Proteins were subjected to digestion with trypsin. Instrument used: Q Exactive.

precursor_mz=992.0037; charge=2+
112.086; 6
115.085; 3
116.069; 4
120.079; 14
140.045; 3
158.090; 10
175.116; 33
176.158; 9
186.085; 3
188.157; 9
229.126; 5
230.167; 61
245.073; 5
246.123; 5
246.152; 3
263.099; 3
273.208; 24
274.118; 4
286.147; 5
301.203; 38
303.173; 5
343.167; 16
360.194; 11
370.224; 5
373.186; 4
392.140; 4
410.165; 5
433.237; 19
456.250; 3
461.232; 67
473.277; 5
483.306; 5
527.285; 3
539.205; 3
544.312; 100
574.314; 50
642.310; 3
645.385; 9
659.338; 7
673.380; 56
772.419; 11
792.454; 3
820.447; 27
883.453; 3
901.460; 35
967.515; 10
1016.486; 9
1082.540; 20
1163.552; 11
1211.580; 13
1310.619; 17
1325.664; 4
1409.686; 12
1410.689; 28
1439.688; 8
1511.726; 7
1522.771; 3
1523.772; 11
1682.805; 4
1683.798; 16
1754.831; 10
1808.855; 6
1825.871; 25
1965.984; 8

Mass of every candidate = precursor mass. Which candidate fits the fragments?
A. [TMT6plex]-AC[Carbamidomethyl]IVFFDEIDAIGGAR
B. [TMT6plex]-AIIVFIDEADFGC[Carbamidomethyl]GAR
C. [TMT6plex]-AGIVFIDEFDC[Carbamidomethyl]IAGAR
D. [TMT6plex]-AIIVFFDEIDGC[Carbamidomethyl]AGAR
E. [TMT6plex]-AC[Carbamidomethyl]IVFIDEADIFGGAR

The peptide is [TMT6plex]-AC[Carbamidomethyl]IVFFDEIDAIGGAR (A).

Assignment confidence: 90%
Fragment assignments:
y1+ 175.116
y2+ 246.152
y3+ 303.173
y4+ 360.194
y5+ 473.277
y6+ 544.312
y7+ 659.338
y8+ 772.419
y9+ 901.460
y10+ 1016.486
y11+ 1163.552
y12+ 1310.619
y13+ 1409.686
y14+ 1522.771
y15+ 1682.805
b1+ 301.203
b2+ 461.232
b3+ 574.314
b4+ 673.380
b5+ 820.447
b6+ 967.515
b7+ 1082.540
b8+ 1211.580
b10+ 1439.688
y1-NH3+ 158.090
y2-NH3+ 229.126
y3-NH3+ 286.147
y4-NH3+ 343.167
y5-NH3+ 456.250
y6-NH3+ 527.285
y7-NH3+ 642.310
y9-H2O+ 883.453
a1+ 273.208
a2+ 433.237
a4+ 645.385
a5+ 792.454
internal GGA 186.085
internal DE 245.073
internal C[Carbamidomethyl]I-CO 246.123
internal FD 263.099
internal C[Carbamidomethyl]I 274.118
internal C[Carbamidomethyl]IV 373.186
internal FDE 392.140
internal FFD 410.165
internal FFDE 539.205
immonium R-NH3 112.086
immonium F 120.079
tag ion 230.167